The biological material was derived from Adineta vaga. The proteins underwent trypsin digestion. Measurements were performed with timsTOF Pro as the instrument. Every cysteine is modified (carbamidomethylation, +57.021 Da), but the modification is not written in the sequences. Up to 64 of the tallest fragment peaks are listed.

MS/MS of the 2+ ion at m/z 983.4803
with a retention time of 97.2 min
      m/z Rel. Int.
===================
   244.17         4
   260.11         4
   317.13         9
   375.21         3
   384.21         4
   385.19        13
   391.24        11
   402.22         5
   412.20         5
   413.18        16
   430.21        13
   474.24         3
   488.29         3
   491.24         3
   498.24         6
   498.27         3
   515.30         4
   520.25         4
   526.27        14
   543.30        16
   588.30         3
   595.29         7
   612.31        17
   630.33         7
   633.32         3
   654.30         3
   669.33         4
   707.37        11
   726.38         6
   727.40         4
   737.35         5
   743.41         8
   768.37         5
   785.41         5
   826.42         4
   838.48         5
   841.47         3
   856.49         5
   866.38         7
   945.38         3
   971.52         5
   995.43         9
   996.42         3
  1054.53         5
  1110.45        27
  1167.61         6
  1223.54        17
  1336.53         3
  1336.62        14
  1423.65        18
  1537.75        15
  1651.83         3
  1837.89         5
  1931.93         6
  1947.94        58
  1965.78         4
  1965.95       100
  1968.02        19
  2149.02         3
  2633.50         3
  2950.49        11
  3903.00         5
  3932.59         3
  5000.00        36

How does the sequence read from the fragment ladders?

Taking the precursor at m/z 983.4803 with its charge of 2+, we get a neutral mass of 1964.946 Da.

y series, C-terminal end first, starting from the mass of water plus a proton (19.018):
y2 244.17: +225.15 = maybe K + P; order not shown
y3 391.24: +147.07 = F
y5 737.35: +346.11 = maybe C(+57.02) + W; order not shown
y6 866.38: +129.03 = E
y7 995.43: +129.05 = E
y8 1110.45: +115.02 = D
y9 1223.54: +113.09 = L/I
y10 1336.62: +113.08 = L/I
y11 1423.65: +87.03 = S
y 1837.89: +414.24 = a gap of unknown composition
Mass difference, last y ion to MH+: 128.06 = Q

From a start of one proton (1.007), the b ions read from the N-terminal end:
b2 260.11: +259.10 = maybe C(+57.02) + V, or M + Q; order not shown
b3 317.13: +57.02 = G
b4 430.21: +113.08 = L/I
b5 543.30: +113.09 = L/I
b6 630.33: +87.03 = S
b7 743.41: +113.08 = L/I
b8 856.49: +113.08 = L/I
b9 971.52: +115.03 = D

Across the two ladders, b 260.11 to the complement of y 1837.89: 131.04 = M

So far the sequence reads QMGLLSLLDEE{346.11}F{225.15}, with masses in place of the unread parts. L = Leu or Ile.

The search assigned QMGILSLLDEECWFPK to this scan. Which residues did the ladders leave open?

- C[+57.0215]W: calculated 346.110, observed 346.11
- PK: calculated 225.148, observed 225.15
The whole peptide comes to 1964.938 Da, against 1964.946 measured.

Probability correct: 0.99
Explained peaks: y_2 +PK (244.17) | y_3 +F (391.24) | y_5 +CW (737.35) | y_6 +E (866.38) | y_7 +E (995.43) | y_8 +D (1110.45) | y_9 +L (1223.54) | y_10 +L (1336.62) | y_11 +S (1423.65) | y_15 (1837.89) | b_2 +QM (260.11) | b_3 +G (317.13) | b_4 +I (430.21) | b_5 +L (543.30) | b_6 +S (630.33) | b_7 +L (743.41) | b_8 +L (856.49) | b_9 +D (971.52) | b_4-H2O (412.20) | b_4-NH3 (413.18) | b_5-NH3 (526.27) | b_6-H2O (612.31) | b_7-NH3 (726.38) | b_8-H2O (838.48) | a_4 (402.22) | a_5 (515.30) | precursor (1965.95)